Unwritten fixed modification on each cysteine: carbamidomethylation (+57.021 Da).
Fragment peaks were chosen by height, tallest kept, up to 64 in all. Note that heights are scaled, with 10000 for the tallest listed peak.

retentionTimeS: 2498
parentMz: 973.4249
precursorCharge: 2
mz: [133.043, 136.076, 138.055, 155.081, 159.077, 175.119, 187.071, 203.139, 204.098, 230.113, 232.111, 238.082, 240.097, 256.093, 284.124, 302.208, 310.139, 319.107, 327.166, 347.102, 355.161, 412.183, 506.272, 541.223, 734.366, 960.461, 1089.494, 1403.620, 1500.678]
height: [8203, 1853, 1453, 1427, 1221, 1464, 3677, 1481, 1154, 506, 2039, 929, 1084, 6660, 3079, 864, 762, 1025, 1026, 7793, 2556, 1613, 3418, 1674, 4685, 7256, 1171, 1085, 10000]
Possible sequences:
1. GECVPGEQEPEPMPFSR (99%)
Molecular formula: C82H124N22O29S2
Theoretical neutral mass: 1944.8346 Da
Mass error: +0.3 ppm
Explained intensity: 76%
Protein match: Protein AMBP (AMBP, A0A5F5PEG5)
Taxon: Equus caballus
Precursor neutral mass: 1944.835 Da
Peak identities: 133.043 [C(cam) immonium]; 155.081 [internal PG]; 159.077 [a2]; 175.119 [y1]; 187.071 [b2]; 284.124 [internal PGE]; 319.107 [a3]; 347.102 [b3]; 355.161 [internal QEP]; 412.183 [internal PGEQ]; 506.272 [y4]; 541.223 [internal PGEQE]; 734.366 [y6]; 960.461 [y8]; 1089.494 [y9]; 1403.620 [y12]; 1500.678 [y13]

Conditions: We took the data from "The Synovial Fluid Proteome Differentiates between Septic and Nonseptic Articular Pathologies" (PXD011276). Material from Equus caballus was analysed. The sample: material: synovial fluid; health: osteochondrosis; extract: ProteoMiner low-abundance protein enrichment, on-bead tryptic digest. Digestion of the proteins employed trypsin. Tandem mass spectra were obtained on Q Exactive.